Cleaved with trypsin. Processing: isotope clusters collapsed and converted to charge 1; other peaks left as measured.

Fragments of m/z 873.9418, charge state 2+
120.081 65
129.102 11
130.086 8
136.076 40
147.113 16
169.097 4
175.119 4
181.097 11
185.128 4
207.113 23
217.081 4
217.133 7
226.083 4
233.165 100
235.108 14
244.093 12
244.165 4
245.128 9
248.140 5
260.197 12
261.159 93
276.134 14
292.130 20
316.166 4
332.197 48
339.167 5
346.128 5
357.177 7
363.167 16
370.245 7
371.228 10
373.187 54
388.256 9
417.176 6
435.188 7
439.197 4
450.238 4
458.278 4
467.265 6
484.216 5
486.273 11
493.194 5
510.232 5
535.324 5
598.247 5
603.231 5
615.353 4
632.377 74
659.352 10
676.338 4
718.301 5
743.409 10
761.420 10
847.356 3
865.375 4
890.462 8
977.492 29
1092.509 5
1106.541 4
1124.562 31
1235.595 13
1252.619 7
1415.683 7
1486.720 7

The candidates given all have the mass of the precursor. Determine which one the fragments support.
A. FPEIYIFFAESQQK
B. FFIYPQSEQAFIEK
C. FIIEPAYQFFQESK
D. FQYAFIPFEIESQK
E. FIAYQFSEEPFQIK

E
Looking at matched b and y ions, we get 2 for A, 1 for B, 3 for C, 5 for D and 14 for E.

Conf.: secure
Peak assignments:
immonium F	120.081
y_1-H2O	129.102
y_1-NH3	130.086
immonium Y	136.076
y_1	147.113
internal IA	185.128
internal AY-CO	207.113
internal SE	217.081
internal PF-CO	217.133
a_2	233.165
internal AY	235.108
internal PF	245.128
internal QF-CO	248.140
y_2	260.197
b_2	261.159
internal QF	276.134
internal YQ	292.130
b_3	332.197
internal AYQ	363.167
y_3-H2O	370.245
y_3-NH3	371.228
internal PFQ	373.187
y_3	388.256
internal YQF	439.197
internal PFQI	486.273
internal FSEE	493.194
internal AYQF	510.232
y_4	535.324
y_5-NH3	615.353
y_5	632.377
y_6-H2O	743.409
y_6	761.420
y_7	890.462
y_8	977.492
y_9	1124.562
y_10-NH3	1235.595
y_10	1252.619
y_11	1415.683
y_12	1486.720